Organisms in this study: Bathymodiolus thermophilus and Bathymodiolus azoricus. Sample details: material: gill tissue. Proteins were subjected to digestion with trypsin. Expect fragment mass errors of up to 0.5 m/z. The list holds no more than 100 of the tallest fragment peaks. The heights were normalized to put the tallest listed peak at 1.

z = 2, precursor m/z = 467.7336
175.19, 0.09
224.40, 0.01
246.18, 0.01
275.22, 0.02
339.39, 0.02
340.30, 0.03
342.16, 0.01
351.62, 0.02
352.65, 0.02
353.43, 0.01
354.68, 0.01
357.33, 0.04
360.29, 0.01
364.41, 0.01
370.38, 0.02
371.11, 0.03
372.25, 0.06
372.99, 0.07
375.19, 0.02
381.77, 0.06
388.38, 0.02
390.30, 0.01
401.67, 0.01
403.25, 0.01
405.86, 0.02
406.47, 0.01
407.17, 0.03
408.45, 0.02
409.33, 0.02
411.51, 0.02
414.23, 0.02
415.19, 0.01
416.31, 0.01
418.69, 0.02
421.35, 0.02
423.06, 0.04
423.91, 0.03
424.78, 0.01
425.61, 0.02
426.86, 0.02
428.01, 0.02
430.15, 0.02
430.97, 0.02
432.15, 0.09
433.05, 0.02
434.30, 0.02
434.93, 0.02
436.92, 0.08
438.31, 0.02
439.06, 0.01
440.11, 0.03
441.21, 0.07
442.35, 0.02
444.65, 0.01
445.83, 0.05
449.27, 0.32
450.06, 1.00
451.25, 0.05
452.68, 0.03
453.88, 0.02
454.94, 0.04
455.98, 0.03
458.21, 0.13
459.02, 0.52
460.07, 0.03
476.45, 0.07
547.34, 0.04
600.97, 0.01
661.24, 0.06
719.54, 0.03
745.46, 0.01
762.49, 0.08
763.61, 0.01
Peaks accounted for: 175.19 = y(1) +R; 375.19 = y(3) +EA; 476.45 = y(4) +T; 547.34 = y(5) +A; 762.49 = y(7) +TN; 432.15 = y(8)++ +T; 357.33 = y(3)-H2O; 458.21 = y(4)-H2O; 441.21 = b(5)-H2O; 459.02 = parent-H2O++; 763.61 = y(7) M+1
Candidates:
- ATTNATEAR 99%
Chemical formula: C36H63N13O16
Monoisotopic mass: 933.4516 Da
Precursor error: +1.1 ppm
Bonds covered: 6 of 8
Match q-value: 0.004
Measured neutral mass: 933.453 Da
Order not shown by the fragments: T3-N4, E7-A8